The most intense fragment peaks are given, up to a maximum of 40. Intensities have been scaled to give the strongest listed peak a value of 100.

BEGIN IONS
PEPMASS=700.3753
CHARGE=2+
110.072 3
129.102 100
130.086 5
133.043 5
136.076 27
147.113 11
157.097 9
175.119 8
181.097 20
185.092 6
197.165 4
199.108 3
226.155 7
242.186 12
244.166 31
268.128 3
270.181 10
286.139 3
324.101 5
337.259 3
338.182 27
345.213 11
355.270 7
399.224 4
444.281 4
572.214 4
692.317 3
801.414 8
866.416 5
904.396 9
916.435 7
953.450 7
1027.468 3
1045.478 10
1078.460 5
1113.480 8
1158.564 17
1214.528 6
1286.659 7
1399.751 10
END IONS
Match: IKLEDGANDVTPK - 99%
Mods: none
Theoretical neutral mass: 1398.7355 Da
Bonds covered: 9 of 12
Neutral mass: 1398.736 Da
Fragment ions: 129.10 = y1-H2O, 130.09 = y1-NH3, 147.11 = y1, 226.16 = y2-H2O, 242.19 = b2, 244.17 = y2, 337.26 = b3-H2O, 345.21 = y3, 355.27 = b3, 444.28 = y4, 801.41 = y8, 916.44 = y9, 1027.47 = y10-H2O, 1045.48 = y10, 1158.56 = y11, 1286.66 = y12, 1399.75 = precursor

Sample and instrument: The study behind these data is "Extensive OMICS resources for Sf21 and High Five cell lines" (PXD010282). Species listed for the study: Spodoptera frugiperda and Trichoplusia ni. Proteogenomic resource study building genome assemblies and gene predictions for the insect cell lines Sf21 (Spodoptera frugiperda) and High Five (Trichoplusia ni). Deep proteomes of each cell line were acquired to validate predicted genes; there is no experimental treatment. Experimental condition: strain: Sf21; material: cells; extract: tryptic peptides, high pH reversed-phase prefractionated; method: MaxQuant Andromeda peak list, HCD FTMS. The digesting enzyme was trypsin. The software merged each recognised isotope cluster into one peak at charge 1.